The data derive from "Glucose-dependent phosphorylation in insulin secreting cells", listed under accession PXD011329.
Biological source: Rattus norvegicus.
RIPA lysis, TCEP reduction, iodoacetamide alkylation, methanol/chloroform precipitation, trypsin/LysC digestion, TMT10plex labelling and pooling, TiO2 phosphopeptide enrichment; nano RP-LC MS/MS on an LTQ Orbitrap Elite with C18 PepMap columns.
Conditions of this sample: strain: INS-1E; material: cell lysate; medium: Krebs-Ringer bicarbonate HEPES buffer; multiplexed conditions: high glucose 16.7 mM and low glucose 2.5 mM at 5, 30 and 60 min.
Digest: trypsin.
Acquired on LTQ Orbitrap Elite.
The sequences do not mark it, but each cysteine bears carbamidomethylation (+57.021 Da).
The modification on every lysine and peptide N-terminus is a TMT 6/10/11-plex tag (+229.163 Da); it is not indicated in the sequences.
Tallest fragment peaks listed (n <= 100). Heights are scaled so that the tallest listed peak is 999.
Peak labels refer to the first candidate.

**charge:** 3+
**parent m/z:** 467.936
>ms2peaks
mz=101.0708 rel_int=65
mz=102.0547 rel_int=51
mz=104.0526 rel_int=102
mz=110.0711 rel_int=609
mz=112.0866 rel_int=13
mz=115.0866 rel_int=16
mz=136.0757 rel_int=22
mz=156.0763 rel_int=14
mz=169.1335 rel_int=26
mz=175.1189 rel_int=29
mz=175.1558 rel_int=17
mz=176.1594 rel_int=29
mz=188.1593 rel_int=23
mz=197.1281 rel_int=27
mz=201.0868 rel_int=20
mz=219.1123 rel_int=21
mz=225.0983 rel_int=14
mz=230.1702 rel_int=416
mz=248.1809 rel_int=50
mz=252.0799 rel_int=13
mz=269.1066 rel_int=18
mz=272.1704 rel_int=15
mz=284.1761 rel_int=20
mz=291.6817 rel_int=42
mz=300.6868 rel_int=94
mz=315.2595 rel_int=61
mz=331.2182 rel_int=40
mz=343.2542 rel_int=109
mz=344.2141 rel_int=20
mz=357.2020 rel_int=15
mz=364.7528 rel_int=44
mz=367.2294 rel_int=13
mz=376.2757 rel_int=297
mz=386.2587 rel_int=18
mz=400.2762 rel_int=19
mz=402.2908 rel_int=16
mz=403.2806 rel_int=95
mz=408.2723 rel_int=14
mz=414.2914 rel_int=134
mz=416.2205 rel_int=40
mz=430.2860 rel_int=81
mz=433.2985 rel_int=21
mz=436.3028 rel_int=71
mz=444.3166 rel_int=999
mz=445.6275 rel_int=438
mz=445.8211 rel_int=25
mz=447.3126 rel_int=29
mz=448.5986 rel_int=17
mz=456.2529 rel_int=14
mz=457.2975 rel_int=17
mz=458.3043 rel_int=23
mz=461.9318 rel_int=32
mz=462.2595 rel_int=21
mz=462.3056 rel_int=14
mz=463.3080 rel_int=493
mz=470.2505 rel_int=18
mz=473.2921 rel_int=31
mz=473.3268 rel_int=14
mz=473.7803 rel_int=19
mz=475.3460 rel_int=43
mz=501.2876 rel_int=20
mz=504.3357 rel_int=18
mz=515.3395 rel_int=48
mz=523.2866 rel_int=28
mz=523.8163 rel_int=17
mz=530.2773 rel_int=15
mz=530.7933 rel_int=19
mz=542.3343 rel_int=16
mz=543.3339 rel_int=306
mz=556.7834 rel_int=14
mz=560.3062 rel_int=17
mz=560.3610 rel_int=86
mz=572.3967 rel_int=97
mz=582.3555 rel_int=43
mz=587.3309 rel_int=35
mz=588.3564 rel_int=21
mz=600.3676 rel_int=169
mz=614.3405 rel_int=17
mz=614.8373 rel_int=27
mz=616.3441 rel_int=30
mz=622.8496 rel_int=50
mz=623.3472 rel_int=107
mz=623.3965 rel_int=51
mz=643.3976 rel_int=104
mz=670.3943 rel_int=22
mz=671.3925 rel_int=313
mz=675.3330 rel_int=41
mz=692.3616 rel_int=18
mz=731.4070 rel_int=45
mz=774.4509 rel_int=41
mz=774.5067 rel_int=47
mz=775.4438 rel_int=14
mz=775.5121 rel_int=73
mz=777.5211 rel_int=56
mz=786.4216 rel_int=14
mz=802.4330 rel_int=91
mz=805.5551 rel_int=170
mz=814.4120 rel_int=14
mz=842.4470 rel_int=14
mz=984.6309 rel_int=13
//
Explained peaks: 110.0711: H immonium | 463.3080: y2+ | 230.1702: whole tag | 671.3925: b4+ | 543.3339: b3+ | 376.2757: y1+ | 600.3676: y3+ | 414.2914: b2+ | 343.2542: b1+ | 643.3976: a4+ | 104.0526: M immonium | 300.6868: y3++ | 802.4330: b5+ | 101.0708: Q immonium | 315.2595: a1+ | 102.0547: E immonium | 515.3395: a3+ | 731.4070: y4+ | 582.3555: y3-H2O+ | 291.6817: y3-H2O++ | 461.9318: prec-H2O+++ | 462.2595: prec-NH3+++ | 201.0868: int(AE) | 470.2505: b6++ | 269.1066: int(MH) | 357.2020: y4-H2O++ | 530.2773: y7++ | 225.0983: int(HS) | 842.4470: y5-NH3+
Matches: {"IAEQMHSK": 0.99}
Mods: only the fixed ones | Chemical formula: C55[13C]8H106N14[15N]2O17S | Monoisotopic mass: 1400.7852 Da | Matched intensity: 50% | From protein: ATP-dependent 6-phosphofructokinase, platelet type (Pfkp, P47860) | Residues: 491-498 | Organism: Rattus norvegicus | Measured neutral mass: 1400.786 Da | Order taken from the database: none